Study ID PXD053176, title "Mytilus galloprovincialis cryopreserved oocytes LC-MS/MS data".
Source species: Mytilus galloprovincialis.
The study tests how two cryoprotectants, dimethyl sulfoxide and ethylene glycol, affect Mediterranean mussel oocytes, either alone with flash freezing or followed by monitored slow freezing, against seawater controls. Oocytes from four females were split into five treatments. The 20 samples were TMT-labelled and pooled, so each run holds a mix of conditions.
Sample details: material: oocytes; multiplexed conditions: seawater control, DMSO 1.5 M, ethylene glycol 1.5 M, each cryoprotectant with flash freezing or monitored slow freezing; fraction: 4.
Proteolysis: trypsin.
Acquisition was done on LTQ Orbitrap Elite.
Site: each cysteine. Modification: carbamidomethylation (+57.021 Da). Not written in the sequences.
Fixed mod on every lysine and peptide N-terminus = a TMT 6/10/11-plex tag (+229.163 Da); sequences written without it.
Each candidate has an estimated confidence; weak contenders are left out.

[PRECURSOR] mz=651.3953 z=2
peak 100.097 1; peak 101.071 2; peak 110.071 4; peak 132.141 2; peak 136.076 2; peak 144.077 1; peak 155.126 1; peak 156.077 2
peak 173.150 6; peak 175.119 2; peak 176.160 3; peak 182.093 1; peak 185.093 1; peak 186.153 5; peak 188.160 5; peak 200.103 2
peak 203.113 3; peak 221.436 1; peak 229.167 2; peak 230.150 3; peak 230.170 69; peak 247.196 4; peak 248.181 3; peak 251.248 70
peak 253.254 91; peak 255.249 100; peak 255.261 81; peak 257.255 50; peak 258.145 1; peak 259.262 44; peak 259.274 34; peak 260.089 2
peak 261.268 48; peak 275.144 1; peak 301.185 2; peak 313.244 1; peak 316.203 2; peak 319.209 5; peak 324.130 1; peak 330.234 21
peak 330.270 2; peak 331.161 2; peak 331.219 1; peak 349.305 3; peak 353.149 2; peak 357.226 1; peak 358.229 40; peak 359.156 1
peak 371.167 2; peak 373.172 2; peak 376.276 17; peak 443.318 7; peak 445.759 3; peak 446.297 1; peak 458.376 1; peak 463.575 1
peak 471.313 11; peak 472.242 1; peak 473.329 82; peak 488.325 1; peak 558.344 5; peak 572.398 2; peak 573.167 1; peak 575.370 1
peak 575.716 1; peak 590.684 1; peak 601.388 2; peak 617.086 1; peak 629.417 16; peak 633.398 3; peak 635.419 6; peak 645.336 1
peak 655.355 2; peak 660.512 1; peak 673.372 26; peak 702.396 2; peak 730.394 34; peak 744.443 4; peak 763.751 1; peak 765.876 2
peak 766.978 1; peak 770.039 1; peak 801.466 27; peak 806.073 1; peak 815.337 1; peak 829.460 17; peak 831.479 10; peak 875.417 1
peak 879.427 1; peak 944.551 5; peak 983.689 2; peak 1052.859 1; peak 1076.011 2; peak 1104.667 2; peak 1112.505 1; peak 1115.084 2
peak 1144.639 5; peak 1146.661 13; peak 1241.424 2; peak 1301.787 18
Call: QISN(+0.98)GVPK - 99%
Modified residues: deamidation on N4 | Molecular formula: C52[13C]8H102N12[15N]2O17 | Mass error: +0.3 ppm | Bonds covered: 7 of 7 | Organism: Mytilus galloprovincialis | Precursor neutral mass: 1300.776 Da | Order not fixed by the main ion series: none
Peaks accounted for: imm. Q at 101.071, tag ion at 230.170, int(SN(+0.98)G) at 260.089, a1 at 330.234, b1 at 358.229, int(SN(+0.98)GV) at 359.156, int(ISN(+0.98)G) at 373.172, y1 at 376.276, a2 at 443.318, b2 at 471.313, y2 at 473.329, b3 at 558.344, y3 at 572.398, y4 at 629.417, b4-H2O at 655.355, b4 at 673.372, a5 at 702.396, b5 at 730.394, y5 at 744.443, a6 at 801.466, b6 at 829.460, y6 at 831.479, y7 at 944.551, precursor at 1301.787